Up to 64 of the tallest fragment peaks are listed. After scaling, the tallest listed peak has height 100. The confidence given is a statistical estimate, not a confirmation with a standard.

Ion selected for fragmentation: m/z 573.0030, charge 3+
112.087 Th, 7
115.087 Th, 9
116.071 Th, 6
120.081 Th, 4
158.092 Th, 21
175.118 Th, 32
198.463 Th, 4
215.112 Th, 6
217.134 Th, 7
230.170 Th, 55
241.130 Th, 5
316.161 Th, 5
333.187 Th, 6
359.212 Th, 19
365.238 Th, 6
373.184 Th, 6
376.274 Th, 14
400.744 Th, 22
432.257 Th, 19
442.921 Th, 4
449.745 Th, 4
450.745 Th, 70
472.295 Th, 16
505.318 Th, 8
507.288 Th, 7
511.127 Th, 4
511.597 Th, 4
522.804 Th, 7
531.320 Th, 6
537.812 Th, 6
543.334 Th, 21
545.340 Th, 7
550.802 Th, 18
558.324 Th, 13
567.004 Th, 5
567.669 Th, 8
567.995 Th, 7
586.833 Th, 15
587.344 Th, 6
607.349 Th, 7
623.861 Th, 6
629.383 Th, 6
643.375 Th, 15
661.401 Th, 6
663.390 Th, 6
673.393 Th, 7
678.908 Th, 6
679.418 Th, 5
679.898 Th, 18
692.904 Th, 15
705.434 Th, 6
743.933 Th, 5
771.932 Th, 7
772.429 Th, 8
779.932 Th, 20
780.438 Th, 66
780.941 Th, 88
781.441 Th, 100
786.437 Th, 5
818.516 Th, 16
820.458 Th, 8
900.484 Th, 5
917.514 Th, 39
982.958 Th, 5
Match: [+229.1629]-EIATRPFQLVTGR
Confidence: confident
Other candidates: -
Error: -0.8 ppm
Matched intensity: 47%
Source protein: S-(hydroxymethyl)glutathione dehydrogenase (adhC, A0A222ESM3)
Location: 296-308
Precursor neutral mass: 1715.987 Da
Annotated peaks:
175.118 → y1
333.187 → y3
432.257 → y4
545.340 → y5
673.393 → y6
820.458 → y7
917.514 → y8
679.898 → y12²⁺
359.212 → b1
472.295 → b2
543.334 → b3
400.744 → b5²⁺
522.804 → b7²⁺
586.833 → b8²⁺
643.375 → b9²⁺
692.904 → b10²⁺
158.092 → y1-NH3
215.112 → y2-NH3
316.161 → y3-NH3
900.484 → y8-NH3
450.745 → y8-NH3²⁺
567.004 → parent-H2O³⁺
373.184 → internal-PFQ
112.087 → imm R-NH3
120.081 → imm F
230.170 → tag ion

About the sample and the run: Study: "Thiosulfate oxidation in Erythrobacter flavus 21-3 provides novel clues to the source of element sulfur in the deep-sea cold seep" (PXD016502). Species sampled: Qipengyuania flava. Recorded for this sample: strain: 21-3; genome: CP032228; material: cells; genotype: wild type; medium: 2216E marine broth in artificial seawater. The digest was prepared with trypsin. Acquisition: HCD on Q Exactive Plus.